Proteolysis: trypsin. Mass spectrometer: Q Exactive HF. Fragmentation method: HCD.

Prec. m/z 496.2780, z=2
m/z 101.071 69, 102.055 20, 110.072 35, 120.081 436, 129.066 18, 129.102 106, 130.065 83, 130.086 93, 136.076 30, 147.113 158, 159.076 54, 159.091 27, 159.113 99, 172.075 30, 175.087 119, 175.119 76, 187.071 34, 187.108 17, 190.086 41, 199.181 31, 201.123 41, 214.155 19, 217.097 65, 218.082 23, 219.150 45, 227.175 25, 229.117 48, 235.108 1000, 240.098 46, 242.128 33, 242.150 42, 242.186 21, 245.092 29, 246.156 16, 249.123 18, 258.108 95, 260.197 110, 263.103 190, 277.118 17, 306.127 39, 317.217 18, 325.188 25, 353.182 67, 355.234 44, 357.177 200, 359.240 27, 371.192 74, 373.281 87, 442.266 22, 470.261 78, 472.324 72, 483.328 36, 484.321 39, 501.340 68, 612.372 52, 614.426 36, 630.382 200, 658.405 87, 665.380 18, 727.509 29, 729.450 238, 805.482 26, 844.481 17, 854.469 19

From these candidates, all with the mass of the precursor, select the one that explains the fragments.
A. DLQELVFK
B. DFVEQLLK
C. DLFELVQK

Answer B: DFVEQLLK.

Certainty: confident, 99%
Peak annotations: a2 = 235.11 | imm(F) = 120.08 | y6 = 729.45 | int(VEQ) = 357.18 | y5 = 630.38 | b2 = 263.10 | y1 = 147.11 | y2 = 260.20 | y1-H2O = 129.10 | int(EQ) = 258.11 | y1-NH3 = 130.09 | y3 = 373.28 | int(VEQL) = 470.26 | int(EQL) = 371.19 | imm(Q) = 101.07 | y4 = 501.34 | int(EQL-H2O) = 353.18 | y5-H2O = 612.37 | int(VE) = 229.12 | int(EQ-H2O) = 240.10 | int(QLL) = 355.23 | int(QL) = 242.15 | int(VE-CO) = 201.12 | y4-H2O = 483.33 | int(LL-CO) = 199.18 | b2-H2O = 245.09 | int(LL) = 227.18 | y2-H2O = 242.19 | imm(E) = 102.06 | int(QL-CO) = 214.16